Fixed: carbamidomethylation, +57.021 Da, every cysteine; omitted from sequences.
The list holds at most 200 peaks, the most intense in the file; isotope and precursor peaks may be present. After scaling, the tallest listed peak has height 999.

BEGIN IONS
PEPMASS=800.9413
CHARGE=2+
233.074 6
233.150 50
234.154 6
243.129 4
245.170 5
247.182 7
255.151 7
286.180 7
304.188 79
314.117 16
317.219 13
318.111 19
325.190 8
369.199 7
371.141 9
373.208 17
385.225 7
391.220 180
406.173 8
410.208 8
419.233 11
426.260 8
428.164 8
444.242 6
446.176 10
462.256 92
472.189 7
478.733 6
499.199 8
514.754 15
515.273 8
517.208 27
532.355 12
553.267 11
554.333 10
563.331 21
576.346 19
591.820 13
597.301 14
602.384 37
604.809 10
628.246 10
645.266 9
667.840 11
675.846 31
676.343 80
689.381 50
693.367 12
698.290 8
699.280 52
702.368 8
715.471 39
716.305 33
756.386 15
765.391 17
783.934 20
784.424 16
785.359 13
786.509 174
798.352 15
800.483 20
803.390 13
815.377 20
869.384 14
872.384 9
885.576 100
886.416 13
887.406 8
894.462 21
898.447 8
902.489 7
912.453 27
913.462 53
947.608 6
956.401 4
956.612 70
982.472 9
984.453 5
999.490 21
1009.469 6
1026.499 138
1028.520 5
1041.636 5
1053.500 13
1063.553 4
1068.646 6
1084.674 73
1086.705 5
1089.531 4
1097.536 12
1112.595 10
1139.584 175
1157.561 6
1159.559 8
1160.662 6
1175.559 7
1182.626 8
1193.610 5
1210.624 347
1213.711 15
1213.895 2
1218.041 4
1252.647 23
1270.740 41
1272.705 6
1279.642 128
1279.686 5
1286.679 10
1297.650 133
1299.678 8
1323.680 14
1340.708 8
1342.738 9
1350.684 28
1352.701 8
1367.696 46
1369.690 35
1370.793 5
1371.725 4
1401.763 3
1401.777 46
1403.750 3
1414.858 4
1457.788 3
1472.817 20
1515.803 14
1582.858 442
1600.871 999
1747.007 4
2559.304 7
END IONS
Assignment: QAMGEQAVALAK[hydroxyisobutyryl]AVK
ID confidence: 80%
Close rivals: QAMGEQAVALAKAVK[hydroxyisobutyryl] (10%)
Same sequence; the site is what is uncertain.
Observed mass: 1599.868 Da
Peak assignments under the best match: 317.219 [y3], 602.384 [y5], 715.471 [y6], 786.509 [y7], 885.576 [y8], 956.612 [y9], 1084.674 [y10], 1213.711 [y11], 1270.740 [y12], 1401.777 [y13], 1472.817 [y14], 517.208 [b5], 645.266 [b6], 716.305 [b7], 815.377 [b8], 886.416 [b9], 999.490 [b10], 314.117 [b3-NH3], 371.141 [b4-NH3], 499.199 [b5-H2O], 628.246 [b6-NH3], 698.290 [b7-H2O], 699.280 [b7-NH3], 798.352 [b8-NH3], 869.384 [b9-NH3], 982.472 [b10-NH3], 1053.500 [b11-NH3], 1600.871 [parent]

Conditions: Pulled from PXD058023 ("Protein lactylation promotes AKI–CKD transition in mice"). Taxonomy: Mus musculus. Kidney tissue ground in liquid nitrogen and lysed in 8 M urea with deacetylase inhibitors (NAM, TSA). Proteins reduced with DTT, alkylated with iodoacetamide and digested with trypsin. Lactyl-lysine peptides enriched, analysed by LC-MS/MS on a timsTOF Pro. The sample: material: kidney. Enzymatic digestion was performed using trypsin. Mass spectrometer used: timsTOF Pro. Peaks come from MaxQuant's processed lists, in which most multiply charged fragments are given as 1+.